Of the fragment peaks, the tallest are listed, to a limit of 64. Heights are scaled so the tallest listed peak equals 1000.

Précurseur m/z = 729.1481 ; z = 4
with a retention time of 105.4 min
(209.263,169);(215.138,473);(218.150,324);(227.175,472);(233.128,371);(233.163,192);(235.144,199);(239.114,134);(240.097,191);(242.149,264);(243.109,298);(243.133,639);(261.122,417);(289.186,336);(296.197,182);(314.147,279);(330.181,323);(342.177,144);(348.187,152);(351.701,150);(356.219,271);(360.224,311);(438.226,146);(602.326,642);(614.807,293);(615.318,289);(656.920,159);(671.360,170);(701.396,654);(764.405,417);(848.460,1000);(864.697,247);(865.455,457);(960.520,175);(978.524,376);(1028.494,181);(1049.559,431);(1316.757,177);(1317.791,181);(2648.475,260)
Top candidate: ITVGTKEQNEQIIELLQQFVNQAAAK (fairly high)
Formula: C128H213N35O42
Calculated mass: 2912.5607 Da
Bond coverage: 9 of 25
Order not fixed by the main ion series: I1-T2, V3-Q11, I13-Q18, N21-Q22, A25-K26
Annotation: b2 215.138 | y2 218.150 | y3 289.186 | b3-H2O 296.197 | internal NQA 314.147 | internal VNQ 342.177 | internal IIE 356.219 | y4 360.224 | y6 602.326 | b11++ 614.807 | b12++ 671.360 | y7 701.396 | y8 848.460 | b17-H2O++ 960.520

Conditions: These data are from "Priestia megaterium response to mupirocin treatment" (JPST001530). Sample species: Priestia megaterium NBRC 15308 = ATCC 14581. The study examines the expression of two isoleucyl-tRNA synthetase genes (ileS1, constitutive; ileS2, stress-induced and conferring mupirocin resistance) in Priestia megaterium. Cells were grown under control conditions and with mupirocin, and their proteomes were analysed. Sample conditions: strain: NBRC 15308 (ATCC 14581). Digest: trypsin. The measurements were made on Q Exactive.